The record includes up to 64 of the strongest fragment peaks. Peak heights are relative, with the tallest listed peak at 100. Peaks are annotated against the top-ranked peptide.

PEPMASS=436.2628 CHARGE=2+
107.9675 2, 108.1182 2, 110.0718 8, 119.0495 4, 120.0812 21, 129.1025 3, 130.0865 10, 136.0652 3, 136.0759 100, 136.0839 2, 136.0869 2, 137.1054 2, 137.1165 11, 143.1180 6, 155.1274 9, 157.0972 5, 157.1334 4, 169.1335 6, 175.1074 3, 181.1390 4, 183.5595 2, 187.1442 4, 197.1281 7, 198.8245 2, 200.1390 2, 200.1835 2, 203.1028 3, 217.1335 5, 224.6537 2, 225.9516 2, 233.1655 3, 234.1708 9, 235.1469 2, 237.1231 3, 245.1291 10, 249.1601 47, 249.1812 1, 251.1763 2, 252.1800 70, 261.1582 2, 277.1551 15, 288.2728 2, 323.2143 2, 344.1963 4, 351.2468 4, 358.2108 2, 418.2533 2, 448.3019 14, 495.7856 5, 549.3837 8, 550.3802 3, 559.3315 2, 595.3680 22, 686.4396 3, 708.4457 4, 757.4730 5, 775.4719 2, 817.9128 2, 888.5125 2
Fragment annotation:
| m/z | ion |
|---|---|
| 120.0812 | F immonium |
| 136.0759 | Y immonium |
| 137.1165 | y1-H2O |
| 155.1274 | y1 |
| 169.1335 | internal PV-CO |
| 197.1281 | internal PV |
| 217.1335 | internal FP-CO |
| 224.6537 | y4++ |
| 233.1655 | internal LF-CO |
| 234.1708 | y2-H2O |
| 245.1291 | internal FP |
| 249.1601 | a2 |
| 252.1800 | y2 |
| 261.1582 | internal LF |
| 277.1551 | b2 |
| 344.1963 | internal FPV |
| 351.2468 | y3 |
| 358.2108 | internal LFP |
| 448.3019 | y4 |
| 595.3680 | y5 |
| 708.4457 | y6 |
Putative peptide: YLFPVPK[Label:13C(6)15N(2)]
Confidence in the match: very high, 99%
Alternatives: nothing close
Formula: C39[13C]6H66N6[15N]2O9; Theoretical neutral mass: 870.5095 Da; Cleavages seen: 6 of 6; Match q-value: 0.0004; Protein match: U3 small nucleolar ribonucleoprotein protein IMP4 (IMP4, Q96G21); Position in protein: 205-211; Residues whose order the peaks leave open: none

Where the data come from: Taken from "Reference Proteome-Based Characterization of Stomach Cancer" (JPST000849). Species sampled: Homo sapiens. Sample details: strain: SNU-1; material: cells; health: stomach cancer; fraction: fraction 7. Enzyme: trypsin. Measured on Q Exactive (HCD).